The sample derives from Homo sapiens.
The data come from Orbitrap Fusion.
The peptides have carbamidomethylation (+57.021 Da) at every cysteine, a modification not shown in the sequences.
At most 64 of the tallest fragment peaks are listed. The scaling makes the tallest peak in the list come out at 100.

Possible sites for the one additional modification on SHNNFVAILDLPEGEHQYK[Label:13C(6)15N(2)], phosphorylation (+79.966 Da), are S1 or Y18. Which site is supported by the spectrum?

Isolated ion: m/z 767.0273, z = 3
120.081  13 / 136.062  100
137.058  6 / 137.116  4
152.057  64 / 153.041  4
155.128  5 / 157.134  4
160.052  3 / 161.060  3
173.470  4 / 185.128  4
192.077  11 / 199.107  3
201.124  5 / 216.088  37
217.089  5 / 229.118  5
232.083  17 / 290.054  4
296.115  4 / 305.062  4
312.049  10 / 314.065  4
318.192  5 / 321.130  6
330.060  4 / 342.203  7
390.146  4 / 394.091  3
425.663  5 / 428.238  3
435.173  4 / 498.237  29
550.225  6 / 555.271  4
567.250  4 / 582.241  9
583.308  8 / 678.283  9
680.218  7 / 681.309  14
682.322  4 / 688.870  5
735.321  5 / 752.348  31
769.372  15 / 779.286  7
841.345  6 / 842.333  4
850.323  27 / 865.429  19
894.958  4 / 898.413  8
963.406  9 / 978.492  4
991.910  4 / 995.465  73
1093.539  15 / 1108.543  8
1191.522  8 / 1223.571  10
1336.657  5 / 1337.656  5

When tested against y8 2+ at 498.237, b7 at 850.323 and y8 at 995.465, the placement at S1 holds and the placement at Y18 does not. The modification is on S1: S[Phospho]HNNFVAILDLPEGEHQYK[Label:13C(6)15N(2)].

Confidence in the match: 99%
Identified fragments: 120.081 is imm. F, 137.116 is y1-H2O, 155.128 is y1, 157.134 is AI-CO internal, 185.128 is AI internal, 201.124 is LD-CO internal, 229.118 is LD internal, 305.062 is b2, 318.192 is y2, 321.130 is b3-H3PO4, 342.203 is ILD internal, 390.146 is b6 2+, 425.663 is b7 2+, 428.238 is y3-H2O, 435.173 is b4-H3PO4, 498.237 is y8 2+, 550.225 is PEGEH internal, 582.241 is b5-H3PO4, 583.308 is y4, 678.283 is PEGEHQ internal, 680.218 is b5, 681.309 is b6-H3PO4, 682.322 is b6-H3PO4 M+1, 752.348 is b7-H3PO4, 769.372 is y6, 779.286 is b6, 850.323 is b7, 865.429 is b8-H3PO4, 898.413 is y7, 963.406 is b8, 995.465 is y8, 1093.539 is b10-H3PO4, 1108.543 is y9, 1191.522 is b10, 1223.571 is y10, 1336.657 is y11, 1337.656 is y11 M+1